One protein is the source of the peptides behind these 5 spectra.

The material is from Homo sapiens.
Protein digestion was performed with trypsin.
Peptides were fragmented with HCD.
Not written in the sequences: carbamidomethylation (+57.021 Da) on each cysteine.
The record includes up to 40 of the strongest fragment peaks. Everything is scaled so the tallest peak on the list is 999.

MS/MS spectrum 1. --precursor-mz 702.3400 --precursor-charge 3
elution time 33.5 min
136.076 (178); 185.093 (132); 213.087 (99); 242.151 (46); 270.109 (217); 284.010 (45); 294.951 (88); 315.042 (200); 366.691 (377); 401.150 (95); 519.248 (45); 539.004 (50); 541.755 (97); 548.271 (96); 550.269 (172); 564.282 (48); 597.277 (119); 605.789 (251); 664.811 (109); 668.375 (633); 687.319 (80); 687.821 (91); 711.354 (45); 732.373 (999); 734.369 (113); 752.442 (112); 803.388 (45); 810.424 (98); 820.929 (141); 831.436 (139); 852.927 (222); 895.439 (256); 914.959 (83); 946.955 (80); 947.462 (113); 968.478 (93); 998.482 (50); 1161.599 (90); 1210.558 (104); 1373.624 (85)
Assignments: 136.076 Imm-Y | 185.093 a2+ | 213.087 b2+ | 270.109 b3+ | 366.691 y6++ | 401.150 b4+ | 541.755 b10++ | 564.282 y4+ | 597.277 b11-NH3++ | 605.789 b11++ | 668.375 y6-CH4SO+ | 687.319 b12++ | 687.821 b12++ 13C | 732.373 y6+ | 803.388 y13++ | 820.929 y14-CH4SO++ | 831.436 y7-CH4SO+ | 852.927 y14++ | 895.439 y7+ | 914.959 y16-CH4SO++ | 946.955 y16++ | 947.462 y16++ 13C | 968.478 b9+ | 1210.558 b11+ | 1373.624 b12+
Assignment: DPGMVRSPQNQYPAELM(ox)R (almost certain, 99%)

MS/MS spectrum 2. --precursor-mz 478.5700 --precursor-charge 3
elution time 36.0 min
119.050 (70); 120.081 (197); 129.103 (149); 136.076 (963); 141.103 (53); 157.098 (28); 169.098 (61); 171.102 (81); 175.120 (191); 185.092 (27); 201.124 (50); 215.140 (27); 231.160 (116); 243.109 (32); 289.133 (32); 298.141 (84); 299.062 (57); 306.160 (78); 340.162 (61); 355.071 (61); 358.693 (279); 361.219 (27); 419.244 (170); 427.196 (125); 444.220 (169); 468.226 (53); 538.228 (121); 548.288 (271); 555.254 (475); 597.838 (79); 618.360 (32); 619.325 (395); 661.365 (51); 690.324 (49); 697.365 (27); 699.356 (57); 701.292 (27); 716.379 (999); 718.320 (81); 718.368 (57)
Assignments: 136.076 Imm-Y | 141.103 int. PA-CO | 157.098 a2+ | 169.098 int. PA | 175.120 y1+ | 185.092 b2+ | 243.109 int. QN | 289.133 y2-NH3+ | 298.141 int. PAE | 306.160 y2+ | 340.162 int. PQN | 358.693 y6++ | 419.244 y3+ | 427.196 b4+ | 538.228 b5-NH3+ | 548.288 y4+ | 555.254 b5+ | 619.325 y5+ | 690.324 a6+ | 699.356 y6-NH3+ | 701.292 b6-NH3+ | 716.379 y6+ | 718.320 b6+
Assignment: SPQNQYPAELMR (highly likely, 90%)

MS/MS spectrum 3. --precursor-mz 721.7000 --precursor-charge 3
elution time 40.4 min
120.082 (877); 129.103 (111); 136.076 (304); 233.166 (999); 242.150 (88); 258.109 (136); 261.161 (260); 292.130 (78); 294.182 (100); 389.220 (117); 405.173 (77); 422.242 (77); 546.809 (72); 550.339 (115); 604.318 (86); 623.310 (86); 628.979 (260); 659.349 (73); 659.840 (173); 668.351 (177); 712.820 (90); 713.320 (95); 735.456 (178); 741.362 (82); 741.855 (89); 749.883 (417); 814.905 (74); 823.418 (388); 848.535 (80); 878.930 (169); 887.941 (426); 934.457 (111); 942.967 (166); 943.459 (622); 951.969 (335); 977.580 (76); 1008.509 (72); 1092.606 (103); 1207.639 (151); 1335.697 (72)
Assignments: 120.082 Imm-F | 129.103 y1-H2O+ | 136.076 Imm-Y | 233.166 a2+ | 242.150 int. LQ | 258.109 int. QE | 261.161 b2+ | 292.130 int. YQ | 294.182 y2+ | 389.220 b3+ | 422.242 y3+ | 546.809 y9++ | 550.339 y4+ | 604.318 y10++ | 659.349 y11-H2O++ | 659.840 y11-NH3++ | 668.351 y11++ | 735.456 y6+ | 741.362 y12-NH3++ | 749.883 y12++ | 814.905 y13-NH3++ | 823.418 y13++ | 848.535 y7+ | 878.930 y14-H2O++ | 887.941 y14++ | 942.967 y15-H2O++ | 943.459 y15-NH3++ | 951.969 y15++ | 977.580 y8+ | 1008.509 y16++ | 1092.606 y9+ | 1207.639 y10+ | 1335.697 y11+
Assignment: FLQEFYQDDELGKKQFK (almost certain, 99%)

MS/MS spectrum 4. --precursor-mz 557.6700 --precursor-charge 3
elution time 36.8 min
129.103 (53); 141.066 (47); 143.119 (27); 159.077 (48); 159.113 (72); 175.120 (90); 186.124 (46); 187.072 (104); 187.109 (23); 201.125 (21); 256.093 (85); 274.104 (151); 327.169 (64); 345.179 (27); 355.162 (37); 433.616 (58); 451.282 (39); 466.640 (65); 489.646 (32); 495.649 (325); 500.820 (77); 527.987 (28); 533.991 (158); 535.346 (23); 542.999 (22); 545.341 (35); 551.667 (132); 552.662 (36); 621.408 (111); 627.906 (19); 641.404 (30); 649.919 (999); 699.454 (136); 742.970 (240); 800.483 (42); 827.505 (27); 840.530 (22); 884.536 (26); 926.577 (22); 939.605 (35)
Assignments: 159.077 a2+ | 159.113 int. SV-CO | 175.120 y1+ | 186.124 int. GK | 187.072 b2+ | 187.109 int. SV | 201.125 int. VT | 256.093 b3-H2O+ | 274.104 b3+ | 355.162 b4-H2O+ | 451.282 y8++ | 466.640 y13+++ | 495.649 y14+++ | 500.820 y9++ | 533.991 y15+++ | 545.341 y5+ | 551.667 prec-H2O+++ | 621.408 y11++ | 641.404 y12-NH3++ | 649.919 y12++ | 699.454 y13++ | 742.970 y14++ | 800.483 y15++ | 884.536 y8-NH3+
Assignment: ADSVGKLVTVRGIVTR (almost certain, 99%)

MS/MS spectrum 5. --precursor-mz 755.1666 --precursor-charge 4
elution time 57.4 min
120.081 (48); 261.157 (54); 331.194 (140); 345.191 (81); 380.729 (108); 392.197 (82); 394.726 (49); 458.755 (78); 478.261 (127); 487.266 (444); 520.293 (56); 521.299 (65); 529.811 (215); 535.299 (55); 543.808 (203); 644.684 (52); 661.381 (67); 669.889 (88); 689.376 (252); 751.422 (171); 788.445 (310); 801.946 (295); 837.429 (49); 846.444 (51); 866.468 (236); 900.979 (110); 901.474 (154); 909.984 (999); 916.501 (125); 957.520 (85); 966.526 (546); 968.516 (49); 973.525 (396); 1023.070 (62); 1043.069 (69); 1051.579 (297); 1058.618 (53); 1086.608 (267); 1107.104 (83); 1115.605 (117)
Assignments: 120.081 Imm-F | 261.157 y2+ | 345.191 b6++ | 392.197 y3+ | 394.726 b7++ | 458.755 b8++ | 478.261 b9-H2O++ | 487.266 b9++ | 520.293 y4+ | 535.299 b10-NH3++ | 543.808 b10++ | 644.684 y16+++ | 661.381 y11-NH3++ | 669.889 y11++ | 689.376 b6+ | 751.422 y12++ | 788.445 b7+ | 801.946 y13++ | 866.468 y14++ | 900.979 y15-H2O++ | 901.474 y15-NH3++ | 909.984 y15++ | 916.501 b8+ | 957.520 y16-H2O++ | 966.526 y16++ | 973.525 b9+ | 1023.070 y17++ | 1043.069 y18-NH3++ | 1051.579 y18++ | 1058.618 a10+ | 1086.608 b10+ | 1107.104 y19-NH3++ | 1115.605 y19++
Assignment: TGFRQVVQGLLSETYLEAHRIVKMNK (almost certain, 99%)

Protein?
DNA replication licensing factor MCM7 (MCM7, P33993).

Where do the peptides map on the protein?
FLQEFYQDDELGKKQFK (16-32), DPGMVRSPQNQYPAELMR (115-132), SPQNQYPAELMR (121-132), ADSVGKLVTVRGIVTR (154-169), TGFRQVVQGLLSETYLEAHRIVKMNK (283-308).

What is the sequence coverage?
Of the 719 residues in the protein, the peptides cover 77, or 11%.